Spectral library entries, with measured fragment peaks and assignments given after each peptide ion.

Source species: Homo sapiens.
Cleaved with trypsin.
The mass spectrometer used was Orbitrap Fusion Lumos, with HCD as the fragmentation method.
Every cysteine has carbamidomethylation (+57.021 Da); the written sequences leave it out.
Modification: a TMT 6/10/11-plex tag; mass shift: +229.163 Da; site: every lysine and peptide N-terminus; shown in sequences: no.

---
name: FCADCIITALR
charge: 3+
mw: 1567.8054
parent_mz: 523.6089
mass: [110.071, 120.080, 133.043, 136.075, 171.076, 175.119, 178.323, 230.170, 271.175, 359.241, 369.708, 370.210, 376.276, 384.208, 459.312, 460.288, 473.326, 529.321, 537.271, 573.371, 600.358, 601.361, 608.307, 628.386, 629.374, 630.353, 684.449, 685.450, 686.454, 712.428, 713.438, 714.443, 723.333, 776.423, 792.356, 801.547, 846.485, 855.367, 883.363, 996.442]
I: [0.38, 0.37, 0.14, 0.14, 0.12, 0.23, 0.43, 0.60, 0.11, 0.15, 0.17, 0.20, 0.36, 0.10, 0.19, 0.64, 0.22, 0.29, 0.30, 1.00, 0.10, 0.17, 0.24, 0.37, 0.34, 0.30, 0.12, 0.18, 0.25, 0.10, 0.14, 0.19, 0.60, 0.14, 0.36, 0.10, 0.12, 0.20, 0.53, 0.10]
assignment: [null, "immonium F", "immonium C(cam)", null, null, "y1", null, "intact tag", "y2-NH3", "y3", null, null, null, null, null, "y4", null, null, "b2", "y5", null, null, "b3", null, null, null, null, null, "y6", null, null, null, "b4", null, null, null, "y7", "a5", "b5", "b6"]
P(correct): 99%

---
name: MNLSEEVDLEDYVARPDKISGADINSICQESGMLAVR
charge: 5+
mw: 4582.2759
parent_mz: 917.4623
mass: [133.043, 136.075, 175.118, 178.064, 178.323, 230.171, 289.096, 345.225, 458.309, 588.335, 589.349, 646.371, 675.367, 733.402, 804.411, 862.445, 900.485, 933.455, 963.724, 973.479, 990.504, 997.498, 1002.843, 1032.526, 1040.537, 1078.552, 1098.228, 1098.562, 1101.561, 1107.562, 1130.250, 1133.510, 1136.582, 1139.248, 1145.258, 1145.591, 1147.544, 1150.534, 1189.607, 1198.599]
I: [0.14, 0.14, 0.25, 0.13, 0.76, 0.22, 0.20, 0.16, 0.18, 0.14, 0.15, 0.53, 0.15, 0.93, 0.26, 0.74, 0.13, 0.41, 0.13, 0.13, 0.47, 0.13, 0.77, 0.14, 0.23, 0.73, 0.14, 0.32, 0.75, 1.00, 0.21, 0.20, 0.18, 0.17, 0.20, 0.51, 0.27, 0.78, 0.14, 0.14]
assignment: ["immonium C(cam)", "immonium Y", "y1", null, null, "intact tag", "int. CQ", "y3", "y4", "b3", "y5", "y6", "b4", "y7", "b5", "y8", null, "b6", null, "y9-NH3", "y9", "b15++", "b23+++", "b7", "b24+++", "b25+++", null, null, null, "b26+++", null, "y10-NH3", null, null, "b27+++", "b27+++ iso1", "b8", "y10", null, "b28+++"]
P(correct): 99%

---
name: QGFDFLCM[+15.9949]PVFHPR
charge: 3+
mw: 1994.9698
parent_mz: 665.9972
mass: [110.071, 120.081, 133.043, 136.076, 175.119, 178.321, 178.340, 216.099, 230.170, 248.181, 272.172, 358.227, 363.167, 376.276, 376.714, 409.233, 415.249, 556.299, 562.320, 594.348, 644.664, 655.373, 674.852, 677.347, 708.396, 735.397, 752.420, 769.429, 796.422, 824.415, 833.953, 835.463, 835.814, 860.426, 909.509, 937.498, 995.489, 1006.514, 1097.518, 1111.563]
I: [0.36, 0.79, 0.12, 0.13, 0.14, 0.51, 0.25, 0.11, 0.48, 0.16, 0.21, 0.09, 0.06, 0.22, 0.06, 0.08, 0.06, 0.28, 0.09, 0.06, 0.25, 0.11, 0.07, 0.99, 0.10, 0.07, 1.00, 0.11, 0.13, 0.80, 0.08, 0.18, 0.06, 0.07, 0.09, 0.36, 0.30, 0.21, 0.11, 0.07]
assignment: ["immonium H", "immonium F", "immonium C(cam)", null, "y1", null, null, null, "intact tag", null, "y2", "b1", null, null, "y6++", "y3", "b2", "y4", "b3", null, "prec-CH4SO+++", "y5", null, "b4", null, "y6-NH3", "y6", null, "a5", "b5", null, "y7-CH4SO", null, null, "a6", "b6", "y8-CH4SO", null, "b7", null]
P(correct): 99%

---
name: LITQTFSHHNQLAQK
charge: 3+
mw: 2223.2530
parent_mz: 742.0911
mass: [110.071, 120.080, 178.333, 230.170, 252.109, 315.261, 343.255, 376.276, 456.339, 504.335, 534.311, 557.385, 575.373, 579.329, 633.863, 647.861, 685.446, 688.456, 704.880, 713.390, 736.086, 736.417, 768.908, 786.493, 799.485, 816.515, 913.528, 915.549, 930.556, 933.558, 992.591, 1002.582, 1020.590, 1034.064, 1051.513, 1053.515, 1067.611, 1129.655, 1139.614, 1157.647]
I: [1.00, 0.14, 0.54, 0.70, 0.20, 0.15, 0.39, 0.49, 0.39, 0.39, 0.39, 0.21, 0.85, 0.15, 0.32, 0.27, 0.32, 0.55, 0.38, 0.17, 0.15, 0.40, 0.30, 0.42, 0.13, 0.43, 0.19, 0.15, 0.83, 0.43, 0.14, 0.33, 0.88, 0.14, 0.17, 0.21, 0.27, 0.20, 0.22, 0.33]
assignment: ["immonium H", "immonium F", null, "intact tag", "int. HN", "a1", "b1", "y1", "b2", "y2", "y7++", "b3", "y3", "b8++", null, "b9++", "b4", "y4", "b10++", null, "prec-H2O+++", "prec-NH3+++", "b11++", "b5", "y5-NH3", "y5", "y6-NH3", "b6-H2O", "y6", "b6", "a7", "b7-H2O", "b7", null, null, null, "y7", "a8", null, "b8"]
P(correct): 99%